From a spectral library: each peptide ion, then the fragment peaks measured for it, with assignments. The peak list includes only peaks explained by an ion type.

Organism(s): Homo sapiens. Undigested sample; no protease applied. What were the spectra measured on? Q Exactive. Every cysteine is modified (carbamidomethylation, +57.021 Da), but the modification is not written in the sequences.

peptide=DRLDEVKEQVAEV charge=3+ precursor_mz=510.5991
[102.055,32] "Imm-E"
[118.086,70] "y1"
[173.092,9] "internal AE-CO"
[201.087,20] "internal AE"
[229.118,61] "y2-H2O"
[240.098,9] "internal EQ-H2O"
[247.129,10] "y2"
[258.109,11] "internal EQ"
[485.273,9] "internal VKEQ"
[500.247,21] "b4"
[629.287,45] "b5"
[700.363,10] "a6"
[728.357,100] "b6"
[856.456,20] "b7"
[967.486,41] "b8-H2O"
[985.496,26] "b8"
[1096.527,23] "b9-NH3"
[1113.559,65] "b9"
[1212.624,36] "b10"
[1255.665,21] "a11"
[1265.647,14] "b11-H2O"
[1283.661,19] "b11"
[1412.702,19] "b12"
Confidence: 0.99

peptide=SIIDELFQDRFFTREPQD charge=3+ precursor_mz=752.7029
[101.071,2] "Imm-Q"
[102.055,2] "Imm-E"
[120.081,6] "Imm-F"
[173.128,43] "a2"
[201.123,16] "b2"
[229.117,3] "internal ID"
[243.133,2] "internal EL"
[245.075,2] "y2-NH3"
[358.160,3] "internal IDE"
[359.155,2] "y3"
[905.433,2] "y14-H2O^2+"
[905.933,4] "y14-NH3^2+"
[963.426,2] "y15-NH3^2+"
[971.943,2] "y15^2+"
[1195.582,10] "y9"
[1438.670,5] "y11"
[1585.729,18] "y12"
[1698.819,20] "y13"
[1827.861,30] "y14"
[1942.878,71] "y15"
[2037.972,5] "y16-H2O"
[2055.968,100] "y16"
Confidence: 0.99

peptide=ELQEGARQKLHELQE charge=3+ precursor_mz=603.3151
[102.056,18] "a1"
[110.072,15] "Imm-H"
[148.061,31] "y1"
[215.140,65] "a2"
[225.124,23] "b2-H2O"
[242.150,12] "internal LQ"
[258.109,25] "y2-H2O"
[259.092,20] "y2-NH3"
[276.120,11] "y2"
[353.182,26] "b3-H2O"
[766.389,17] "b7-H2O"
[1272.670,48] "b11-H2O"
[1290.699,61] "b11"
[1308.701,39] "y11"
[1401.722,86] "b12-H2O"
[1419.728,42] "b12"
[1437.749,60] "y12"
[1514.809,94] "b13-H2O"
[1532.812,43] "b13"
[1548.785,70] "y13-NH3"
[1565.803,100] "y13"
[1642.863,36] "b14-H2O"
[1660.870,18] "b14"
Confidence: 0.99